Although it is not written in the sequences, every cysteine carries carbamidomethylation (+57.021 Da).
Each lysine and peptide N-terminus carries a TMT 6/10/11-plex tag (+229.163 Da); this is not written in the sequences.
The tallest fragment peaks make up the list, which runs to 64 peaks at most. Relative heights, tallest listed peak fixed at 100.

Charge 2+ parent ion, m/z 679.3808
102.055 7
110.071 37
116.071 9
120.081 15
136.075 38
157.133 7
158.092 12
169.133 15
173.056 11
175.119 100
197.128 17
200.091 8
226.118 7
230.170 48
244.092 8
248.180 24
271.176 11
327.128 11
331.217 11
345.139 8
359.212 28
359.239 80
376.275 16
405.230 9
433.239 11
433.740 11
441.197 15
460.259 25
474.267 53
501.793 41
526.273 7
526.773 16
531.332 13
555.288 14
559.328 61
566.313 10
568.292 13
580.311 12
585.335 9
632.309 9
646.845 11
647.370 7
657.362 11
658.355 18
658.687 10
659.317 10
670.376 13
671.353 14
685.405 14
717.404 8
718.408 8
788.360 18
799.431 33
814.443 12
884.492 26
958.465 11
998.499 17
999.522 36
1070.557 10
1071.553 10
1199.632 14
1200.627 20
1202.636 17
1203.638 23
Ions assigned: 102.055 = immonium E | 158.092 = y1-NH3 | 169.133 = int(VP-CO) | 175.119 = y1 | 197.128 = int(VP) | 230.170 = intact tag | 271.176 = y2-NH3 | 331.217 = a1 | 359.212 = b1 | 359.239 = y3 | 441.197 = int(PIDD) | 460.259 = b2 | 474.267 = y4 | 531.332 = a3 | 559.328 = b3 | 670.376 = precursor-H2O++ | 799.431 = y7 | 884.492 = b6 | 999.522 = b7 | 1070.557 = b8 | 1071.553 = b8 13C
ID: ETVPIDDALR, probability 0.99
Chemical formula: C56[13C]4H101N14[15N]O20
Calculated monoisotopic mass: 1356.7452 Da
Precursor mass error: +1.4 ppm
Share of listed intensity explained: 51%
Bonds covered: 7 of 9
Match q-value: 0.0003
Source protein: CRISPR-associated exonuclease Cas4 (cas4, A0ABX6NKP4)
Species: Oceanidesulfovibrio marinus
Neutral mass: 1356.747 Da
Residues the ladder does not order: P4-D6

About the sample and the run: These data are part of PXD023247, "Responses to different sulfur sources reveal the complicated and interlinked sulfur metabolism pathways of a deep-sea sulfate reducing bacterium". Biological source: Oceanidesulfovibrio marinus. The sample: run type: fraction series; strain: CS1; material: cells. Digestion was done with trypsin. The instrument in this experiment was Q Exactive Plus; ions were fragmented by HCD.